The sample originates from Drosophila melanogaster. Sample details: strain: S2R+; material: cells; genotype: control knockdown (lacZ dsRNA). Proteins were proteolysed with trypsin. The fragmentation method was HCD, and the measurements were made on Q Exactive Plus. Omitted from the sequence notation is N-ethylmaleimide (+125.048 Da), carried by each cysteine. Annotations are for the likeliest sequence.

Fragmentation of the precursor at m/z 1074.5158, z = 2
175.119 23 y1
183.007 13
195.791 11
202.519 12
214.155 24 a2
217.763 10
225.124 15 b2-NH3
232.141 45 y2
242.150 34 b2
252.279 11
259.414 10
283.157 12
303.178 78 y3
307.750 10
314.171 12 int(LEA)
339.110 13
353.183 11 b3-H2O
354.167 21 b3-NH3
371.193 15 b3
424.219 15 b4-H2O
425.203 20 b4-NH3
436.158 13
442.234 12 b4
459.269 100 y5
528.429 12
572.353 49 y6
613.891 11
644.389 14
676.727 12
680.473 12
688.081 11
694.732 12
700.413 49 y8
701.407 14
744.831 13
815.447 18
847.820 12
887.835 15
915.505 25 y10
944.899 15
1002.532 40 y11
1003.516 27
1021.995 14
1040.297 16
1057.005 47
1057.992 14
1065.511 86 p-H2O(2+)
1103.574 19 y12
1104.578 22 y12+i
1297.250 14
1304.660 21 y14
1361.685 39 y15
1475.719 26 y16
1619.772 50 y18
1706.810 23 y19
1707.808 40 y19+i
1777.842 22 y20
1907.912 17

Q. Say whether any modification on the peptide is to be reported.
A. No, nothing to report.

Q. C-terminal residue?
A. Arginine (R)

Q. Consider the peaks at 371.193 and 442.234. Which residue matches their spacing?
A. The match is alanine (A): gap 71.041, residue mass 71.037.

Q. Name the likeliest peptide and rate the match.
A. {"QLEASGSNGSNTSTNGALGVAGR": "almost certain"}

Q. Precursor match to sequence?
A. Expected m/z 1074.5174; deviation -1.5 ppm.

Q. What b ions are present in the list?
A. b2, b3 and b4.

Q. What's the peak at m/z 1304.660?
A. It is y14 at m/z 1304.660: the last 14 residues (SNTSTNGALGVAGR), charge 1+.

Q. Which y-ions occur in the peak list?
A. y1, y2, y3, y5, y6, y8, y10, y11, y12, y14, y15, y16, y18, y19 and y20.